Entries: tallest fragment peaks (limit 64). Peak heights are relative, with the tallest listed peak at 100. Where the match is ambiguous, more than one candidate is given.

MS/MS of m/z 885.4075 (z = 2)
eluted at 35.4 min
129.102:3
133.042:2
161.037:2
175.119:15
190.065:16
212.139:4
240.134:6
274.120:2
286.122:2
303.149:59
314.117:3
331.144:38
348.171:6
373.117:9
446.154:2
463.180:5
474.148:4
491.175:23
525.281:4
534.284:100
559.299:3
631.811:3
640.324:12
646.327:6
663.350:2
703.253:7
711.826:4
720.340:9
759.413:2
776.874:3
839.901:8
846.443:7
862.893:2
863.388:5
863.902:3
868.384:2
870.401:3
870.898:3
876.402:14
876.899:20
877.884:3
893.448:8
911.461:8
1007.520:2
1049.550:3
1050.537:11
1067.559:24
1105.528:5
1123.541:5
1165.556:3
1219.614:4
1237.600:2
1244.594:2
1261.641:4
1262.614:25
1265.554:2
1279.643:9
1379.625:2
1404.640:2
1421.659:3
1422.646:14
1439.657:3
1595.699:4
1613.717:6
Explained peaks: {"175.119": "y(1) +R", "663.350": "y(6)", "1067.559": "y(10)", "534.284": "y(10)(2+)", "1279.643": "y(12) +PD", "640.324": "y(12)(2+)", "720.340": "y(13)(2+) +C(cam)", "776.874": "y(14)(2+) +L", "331.144": "b(2) +(cam)-C(cam)L", "491.175": "b(3) +C(cam)", "703.253": "b(5) +PD", "1595.699": "b(14)", "559.299": "y(5)-NH3", "646.327": "y(6)-NH3", "759.413": "y(7)-NH3", "846.443": "y(8)-NH3", "1049.550": "y(10)-H2O", "1050.537": "y(10)-NH3", "525.281": "y(10)-H2O(2+)", "1165.556": "y(11)-NH3", "1261.641": "y(12)-H2O", "1262.614": "y(12)-NH3", "631.811": "y(12)-NH3(2+)", "1421.659": "y(13)-H2O", "1422.646": "y(13)-NH3", "711.826": "y(13)-NH3(2+)", "190.065": "a(1)", "303.149": "a(2)", "463.180": "a(3)", "876.402": "p-H2O(2+)", "876.899": "p-NH3(2+)", "274.120": "int. LC(cam)", "373.117": "int. C(cam)PD", "133.042": "imm. C(cam)"}
Candidate peptides:
1. (cam)-C(cam)LC(cam)PDGFSLSSTGRR	low
Measured neutral mass: 1768.800 Da

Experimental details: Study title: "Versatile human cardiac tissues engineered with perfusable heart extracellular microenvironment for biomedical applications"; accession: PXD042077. The sample under study is from Sus scrofa domesticus. Conditions of this sample: material: decellularized heart extracellular matrix hydrogel. Protease used: trypsin. Peptides were fragmented with HCD and the spectra were recorded on Q Exactive HF.